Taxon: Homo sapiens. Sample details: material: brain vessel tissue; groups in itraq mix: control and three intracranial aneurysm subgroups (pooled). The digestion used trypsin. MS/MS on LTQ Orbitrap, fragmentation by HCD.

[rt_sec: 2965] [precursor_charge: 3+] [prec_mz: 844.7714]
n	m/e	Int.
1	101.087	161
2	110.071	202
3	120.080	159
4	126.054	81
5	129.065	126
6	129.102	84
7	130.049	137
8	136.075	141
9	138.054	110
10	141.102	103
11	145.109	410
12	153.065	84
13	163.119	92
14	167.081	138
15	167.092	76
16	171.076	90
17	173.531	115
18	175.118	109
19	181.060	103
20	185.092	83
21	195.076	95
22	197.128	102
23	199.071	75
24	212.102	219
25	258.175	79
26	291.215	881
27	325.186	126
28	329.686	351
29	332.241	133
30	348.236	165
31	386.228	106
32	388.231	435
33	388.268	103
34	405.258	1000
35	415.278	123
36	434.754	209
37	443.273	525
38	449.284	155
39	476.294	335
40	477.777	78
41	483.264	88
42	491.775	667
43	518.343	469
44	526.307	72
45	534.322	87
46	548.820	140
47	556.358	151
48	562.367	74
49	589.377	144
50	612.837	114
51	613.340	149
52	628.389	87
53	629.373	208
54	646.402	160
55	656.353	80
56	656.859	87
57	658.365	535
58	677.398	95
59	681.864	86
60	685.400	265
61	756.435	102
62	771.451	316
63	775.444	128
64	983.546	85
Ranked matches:
#1 (itraq4)-IREDLPNLESSEETEQINK(itraq4) (prob. 99%)
Chemical formula: C101[13C]6H178N28[15N]2O40 | Precursor error: -1.4 ppm | Matched intensity: 53% | Bond coverage: 11 of 18 | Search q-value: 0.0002 | Source protein: Vacuolar protein sorting-associated protein 35 (VPS35, Q96QK1) | Protein positions: 750-768 | Order not fixed by the main ion series: I1-D4, L8-E9, S11-T14
Identified fragments: [(291.215, "y1"), (405.258, "y2"), (518.343, "y3"), (646.402, "y4"), (775.444, "y5"), (658.365, "b4"), (329.686, "b4(2+)"), (771.451, "b5"), (386.228, "b5(2+)"), (434.754, "b6(2+)"), (491.775, "b7(2+)"), (612.837, "b9(2+)"), (656.353, "b10(2+)"), (628.389, "y4-18"), (629.373, "y4-17"), (526.307, "b3-17"), (483.264, "b7-17(2+)"), (212.102, "PN internal"), (325.186, "LPN internal"), (145.109, "tag ion"), (613.340, "b9(2+)+i"), (656.859, "b10(2+)+i")]